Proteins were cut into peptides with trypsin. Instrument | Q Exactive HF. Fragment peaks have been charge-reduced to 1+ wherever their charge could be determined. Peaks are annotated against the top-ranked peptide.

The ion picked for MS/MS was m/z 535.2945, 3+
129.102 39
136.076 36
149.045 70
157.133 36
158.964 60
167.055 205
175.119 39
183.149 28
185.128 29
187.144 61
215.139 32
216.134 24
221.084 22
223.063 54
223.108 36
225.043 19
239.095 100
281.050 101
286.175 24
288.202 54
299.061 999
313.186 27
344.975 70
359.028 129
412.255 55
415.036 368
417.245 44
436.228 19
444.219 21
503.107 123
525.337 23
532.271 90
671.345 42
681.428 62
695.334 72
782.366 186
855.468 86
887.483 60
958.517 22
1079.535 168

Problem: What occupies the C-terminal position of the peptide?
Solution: R, that is, arginine.

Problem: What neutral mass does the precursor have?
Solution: 1602.862 Da; that is (m/z − 1.00728) times 3.

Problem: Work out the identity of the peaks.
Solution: {"136.076": "immonium Y", "175.119": "y1", "183.149": "a2", "288.202": "y2", "417.245": "y3", "525.337": "b5", "532.271": "y4", "695.334": "y5", "782.366": "y6", "1079.535": "y9"}

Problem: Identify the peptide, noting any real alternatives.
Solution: LPSKVPSISYDELR
ID confidence: 99%
Next best: none

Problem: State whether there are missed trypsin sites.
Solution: 1 (after K4).

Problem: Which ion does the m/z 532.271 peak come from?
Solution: m/z 532.271 represents y4, namely the last 4 residues (DELR), charge 1+.

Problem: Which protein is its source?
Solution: Uncharacterized protein (NCAV_1102, A0A2K5ARP8), residues 116 to 129.